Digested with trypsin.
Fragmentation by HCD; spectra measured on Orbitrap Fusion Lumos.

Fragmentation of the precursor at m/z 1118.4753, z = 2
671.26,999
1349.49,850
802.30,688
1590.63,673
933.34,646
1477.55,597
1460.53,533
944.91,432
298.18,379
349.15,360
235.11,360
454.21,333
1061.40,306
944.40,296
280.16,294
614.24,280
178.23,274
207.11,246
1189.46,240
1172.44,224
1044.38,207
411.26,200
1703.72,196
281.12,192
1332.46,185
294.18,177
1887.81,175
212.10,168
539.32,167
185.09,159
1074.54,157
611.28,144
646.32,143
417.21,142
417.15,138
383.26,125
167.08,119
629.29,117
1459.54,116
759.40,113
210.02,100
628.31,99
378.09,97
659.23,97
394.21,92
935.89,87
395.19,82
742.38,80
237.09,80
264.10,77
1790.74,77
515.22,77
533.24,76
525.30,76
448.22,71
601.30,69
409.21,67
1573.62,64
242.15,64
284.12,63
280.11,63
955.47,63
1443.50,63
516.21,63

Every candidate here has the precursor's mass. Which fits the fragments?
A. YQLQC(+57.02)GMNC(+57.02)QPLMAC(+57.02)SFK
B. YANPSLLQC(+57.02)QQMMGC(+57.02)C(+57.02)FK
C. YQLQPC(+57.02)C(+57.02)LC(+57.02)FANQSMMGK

Option B.

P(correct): 0.99
Ion assignments:
mz,ion
294.18,y2
454.21,y3
614.24,y4
671.26,y5
802.30,y6
933.34,y7
1061.40,y8
1189.46,y9
1349.49,y10
1477.55,y11
1590.63,y12
1703.72,y13
1790.74,y14
1887.81,y15
944.40,y15²⁺
235.11,b2
349.15,b3
533.24,b5
646.32,b6
759.40,b7
1044.38,y8-NH3
1172.44,y9-NH3
1332.46,y10-NH3
1460.53,y11-NH3
1573.62,y12-NH3
935.89,y15-NH3²⁺
515.22,b5-H2O
516.21,b5-NH3
628.31,b6-H2O
629.29,b6-NH3
742.38,b7-NH3
207.11,a2
167.08,internal-PS-H2O
185.09,internal-PS
212.10,internal-NP
242.15,internal-LQ
280.16,internal-PSL-H2O
298.18,internal-PSL
378.09,internal-GC(+57.02)C(+57.02)
411.26,internal-PSLL
417.15,internal-QC(+57.02)Q
539.32,internal-PSLLQ
944.91,y15²⁺ 13C